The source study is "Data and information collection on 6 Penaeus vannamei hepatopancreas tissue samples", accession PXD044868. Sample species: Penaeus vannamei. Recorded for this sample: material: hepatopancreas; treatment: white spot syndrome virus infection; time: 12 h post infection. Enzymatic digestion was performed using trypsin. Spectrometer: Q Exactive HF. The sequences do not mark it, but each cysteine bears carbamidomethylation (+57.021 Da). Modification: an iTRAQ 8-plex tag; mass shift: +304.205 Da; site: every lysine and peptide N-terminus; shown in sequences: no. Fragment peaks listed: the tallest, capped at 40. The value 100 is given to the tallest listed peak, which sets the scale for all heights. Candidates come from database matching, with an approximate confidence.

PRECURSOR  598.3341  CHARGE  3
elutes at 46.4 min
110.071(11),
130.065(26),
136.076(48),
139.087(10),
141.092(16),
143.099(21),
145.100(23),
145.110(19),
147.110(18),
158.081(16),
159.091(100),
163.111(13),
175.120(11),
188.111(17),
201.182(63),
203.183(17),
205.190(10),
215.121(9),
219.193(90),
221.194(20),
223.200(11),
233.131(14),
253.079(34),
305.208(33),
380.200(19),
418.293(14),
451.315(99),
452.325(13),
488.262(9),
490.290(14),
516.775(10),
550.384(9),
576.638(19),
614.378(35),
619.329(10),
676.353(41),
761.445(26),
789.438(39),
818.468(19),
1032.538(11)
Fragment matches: imm(Y) 136.076; imm(W) 159.091; whole tag 305.208; y1 451.315; b2 490.290; y2 614.378; b3 619.329; b4 676.353; y3 761.445; b5 789.438; y4 818.468; b7 1032.538
Sequence: GQEGLWGFYK
Confidence: confident
Modifications: only the fixed ones
Elemental formula: C71[13C]14H125N19[15N]2O21
Calculated monoisotopic mass: 1791.9769 Da
Explained intensity: 46%
Backbone bonds with an ion: 8 of 9
Source protein: Phosphate carrier protein, mitochondrial (C7M84_008017, A0A3R7MZV2)
Protein positions: 196-205
Protein's organism: Penaeus vannamei
Observed mass: 1791.980 Da
Peptide ends: one end was not made by the enzyme